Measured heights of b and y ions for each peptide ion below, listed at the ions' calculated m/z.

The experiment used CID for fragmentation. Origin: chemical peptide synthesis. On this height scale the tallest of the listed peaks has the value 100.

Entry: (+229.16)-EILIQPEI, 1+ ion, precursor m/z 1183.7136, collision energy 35
472.297 12 b2
585.381 15 b3
698.465 26 b4
825.508 1 y7
826.524 100 b5
923.576 1 b6
1052.619 13 b7

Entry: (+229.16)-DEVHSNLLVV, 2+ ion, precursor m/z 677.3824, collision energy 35
345.197 1 b1
456.225 8 b6++
474.240 1 b2
512.767 62 b7++
569.309 100 b8++
573.308 2 b3
618.843 99 b9++
644.398 2 y6
710.367 3 b4
781.457 1 y7
1024.526 2 b7

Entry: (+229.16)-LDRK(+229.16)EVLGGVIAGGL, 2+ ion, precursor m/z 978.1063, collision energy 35
343.254 2 b1
430.266 2 y5
458.281 15 b2
529.334 2 y6
586.356 6 y7
614.382 4 b3
643.377 6 y8
656.921 13 b7++
671.419 4 y12++
685.432 15 b8++
713.943 64 b9++
749.469 100 y13++
756.461 4 y9
763.477 98 b10++
806.983 9 y14++
820.019 74 b11++
855.530 83 y10
884.048 49 b13++
912.559 36 b14++
1100.683 13 b5
1199.751 9 b6
1312.835 11 b7
1341.830 6 y12
1369.857 4 b8
1426.878 4 b9
1497.931 15 y13
1525.947 6 b10
1612.958 4 y14
1639.031 2 b11

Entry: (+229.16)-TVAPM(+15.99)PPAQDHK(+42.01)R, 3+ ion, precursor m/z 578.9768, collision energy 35
175.119 1 y1
241.645 3 y3++
299.159 1 y4++
331.218 2 b1
345.224 4 y2
363.188 2 y5++
430.286 7 b2
447.233 9 y7++
482.283 10 y3
495.759 100 y8++
501.323 78 b3
597.310 6 y4
598.376 3 b4
617.803 11 y10++
653.322 4 y11++
695.853 5 b11++
702.856 1 y12++
725.369 11 y5
745.412 67 b5
780.906 8 b12++
796.406 6 y6
893.459 17 y7
990.512 41 y8

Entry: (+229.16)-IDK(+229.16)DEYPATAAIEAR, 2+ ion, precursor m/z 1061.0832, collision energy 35
343.254 3 b1
458.281 13 b2
488.283 3 y4
531.783 3 y10++
559.320 3 y5
630.357 7 y6
653.817 1 y12++
660.366 2 b7++
695.885 4 b8++
731.405 5 y7
746.408 7 b9++
781.927 11 b10++
802.442 6 y8
815.539 10 b3
817.445 19 b11++
832.446 100 y13++
873.988 9 b12++
889.960 15 y14++
899.495 32 y9
930.566 71 b4
938.509 10 b13++
974.027 19 b14++
1062.558 3 y10
1191.600 55 y11
1222.672 20 b6
1306.627 10 y12
1390.762 3 b8
1491.810 3 b9
1562.847 4 b10
1633.884 3 b11
1663.885 14 y13
1746.968 4 b12
1778.912 7 y14
1876.010 12 b13
1947.047 6 b14

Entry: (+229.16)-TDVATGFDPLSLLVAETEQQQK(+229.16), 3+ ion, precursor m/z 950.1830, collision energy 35
331.218 4 b1
376.276 84 y1
446.245 10 b2
504.334 75 y2
545.313 8 b3
560.296 10 y7++
616.350 39 b4
632.393 53 y3
701.891 16 y10++
717.398 20 b5
758.433 12 y11++
760.451 78 y4
774.419 6 b6
801.949 6 y12++
858.491 6 y13++
889.494 75 y5
907.017 39 y14++
921.488 82 b7
964.531 16 y15++
990.542 63 y6
1036.515 100 b8
1038.065 45 y16++
1066.575 8 y17++
1119.584 37 y7
1152.618 6 y19++
1190.621 45 y8
1202.152 2 y20++
1246.652 22 b10
1289.690 20 y9
1333.684 4 b11
1402.774 2 y10
1446.768 8 b12
1515.858 4 y11
1559.852 20 b13
1658.920 37 b14
1729.957 10 b15
1859.000 6 b16
1960.048 2 b17

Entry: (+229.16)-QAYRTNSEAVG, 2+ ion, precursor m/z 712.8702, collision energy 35
358.229 7 b1
375.187 2 y4
417.209 1 y8++
425.243 1 b5++
429.266 5 b2
482.264 4 b6++
525.780 4 b7++
576.262 11 y6
590.301 77 b8++
592.329 6 b3
625.820 100 b9++
675.354 75 b10++
677.310 1 y7
748.430 2 b4
833.411 4 y8
963.521 1 b6
996.474 5 y9
1050.553 1 b7
1067.512 11 y10
1179.596 4 b8
1250.633 8 b9

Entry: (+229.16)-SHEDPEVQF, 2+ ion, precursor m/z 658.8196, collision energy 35
294.145 7 y2
393.213 2 y3
454.261 6 b2
462.717 19 b6++
512.251 32 b7++
576.280 100 b8++
583.304 4 b3
619.309 13 y5
698.331 26 b4
734.336 1 y6
924.426 8 b6
1023.494 36 b7

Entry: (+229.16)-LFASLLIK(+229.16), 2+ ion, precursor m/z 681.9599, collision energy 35
343.254 54 b1
376.276 83 y1
489.360 78 y2
490.323 66 b2
561.360 57 b3
602.444 69 y3
648.392 45 b4
715.528 34 y4
761.476 54 b5
802.560 67 y5
873.597 67 y6
874.560 100 b6
987.644 47 b7
1020.665 92 y7

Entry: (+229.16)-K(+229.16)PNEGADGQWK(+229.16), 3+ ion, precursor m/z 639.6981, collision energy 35
294.218 5 b1++
376.276 11 y1
399.766 6 b3++
431.735 1 y5++
464.287 14 b4++
492.798 8 b5++
528.316 10 b6++
562.355 21 y2
585.830 100 b7++
587.428 27 b1
614.340 9 b8++
665.833 4 y10++
678.370 23 b9++
690.414 3 y3
747.435 42 y4
771.409 5 b10++
862.462 7 y5
927.566 1 b4
933.499 1 y6
990.521 7 y7
1055.625 1 b6
1170.652 3 b7
1330.659 6 y10

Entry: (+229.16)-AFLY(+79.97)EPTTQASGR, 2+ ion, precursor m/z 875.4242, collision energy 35
301.207 22 b1
319.172 4 y3
390.210 8 y4
448.276 29 b2
473.733 3 y9++
518.268 9 y5
561.360 24 b3
619.316 21 y6
720.363 4 y7
725.324 7 y12++
804.389 42 b4
817.416 100 y8
933.432 60 b5
946.459 14 y9
1030.485 3 b6
1131.532 8 b7
1189.489 23 y10
1232.580 3 b8
1302.573 26 y11
1360.639 5 b9
1431.676 12 b10
1449.641 26 y12
1575.729 6 b12